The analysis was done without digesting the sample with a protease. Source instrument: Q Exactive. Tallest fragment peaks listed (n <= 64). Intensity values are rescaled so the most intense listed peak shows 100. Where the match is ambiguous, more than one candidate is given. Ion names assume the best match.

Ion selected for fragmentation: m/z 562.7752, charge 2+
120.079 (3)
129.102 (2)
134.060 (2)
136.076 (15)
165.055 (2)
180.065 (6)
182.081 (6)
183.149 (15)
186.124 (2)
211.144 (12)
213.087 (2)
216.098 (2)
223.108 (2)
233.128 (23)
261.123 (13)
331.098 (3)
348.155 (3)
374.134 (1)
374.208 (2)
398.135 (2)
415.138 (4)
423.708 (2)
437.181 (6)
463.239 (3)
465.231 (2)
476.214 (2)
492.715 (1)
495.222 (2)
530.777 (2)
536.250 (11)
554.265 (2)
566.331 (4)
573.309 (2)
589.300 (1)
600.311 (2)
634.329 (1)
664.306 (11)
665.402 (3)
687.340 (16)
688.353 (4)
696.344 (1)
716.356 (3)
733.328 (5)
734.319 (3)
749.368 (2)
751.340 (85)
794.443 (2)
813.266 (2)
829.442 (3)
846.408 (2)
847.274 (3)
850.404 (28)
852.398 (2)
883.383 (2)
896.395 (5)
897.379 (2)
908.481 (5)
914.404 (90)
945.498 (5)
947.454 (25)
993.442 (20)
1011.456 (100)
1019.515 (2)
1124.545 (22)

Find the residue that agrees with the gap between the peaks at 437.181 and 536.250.
Gap 99.069: valine (V), residue mass 99.068.

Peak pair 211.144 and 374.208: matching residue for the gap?
With a residue mass of 163.063, tyrosine (Y) matches the gap of 163.064.

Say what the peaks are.
437.181 -> y3+ +RDM[Oxidation], 536.250 -> y4+ +V, 664.306 -> y5+ +Q, 751.340 -> y6+ +S, 914.404 -> y7+ +Y, 1011.456 -> y8+ +P, 211.144 -> b2+ +LP, 374.208 -> b3+ +Y, 589.300 -> b5+ +SQ, 600.311 -> y5-CH4SO+, 687.340 -> y6-CH4SO+, 733.328 -> y6-H2O+, 734.319 -> y6-NH3+, 850.404 -> y7-CH4SO+, 896.395 -> y7-H2O+, 897.379 -> y7-NH3+, 947.454 -> y8-CH4SO+, 993.442 -> y8-H2O+, 183.149 -> a2+, 530.777 -> prec-CH4SO++, 554.265 -> prec-NH3++, 1124.545 -> prec+, 216.098 -> int SQ, 233.128 -> int PY-CO, 261.123 -> int PY, 348.155 -> int PYS, 476.214 -> int PYSQ, 136.076 -> imm. Y

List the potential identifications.
LPYSQVRDM[Oxidation], 0.99

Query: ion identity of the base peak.
The peak at m/z 1011.456 is assigned to y8+, which represents the last 8 residues (PYSQVRDM), charge 1+.

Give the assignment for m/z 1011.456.
Ion y8+ is the peak at m/z 1011.456: the last 8 residues (PYSQVRDM), charge 1+.

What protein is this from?
Neutrophil cytosol factor 2 (NCF2, P19878), residues 370 to 378.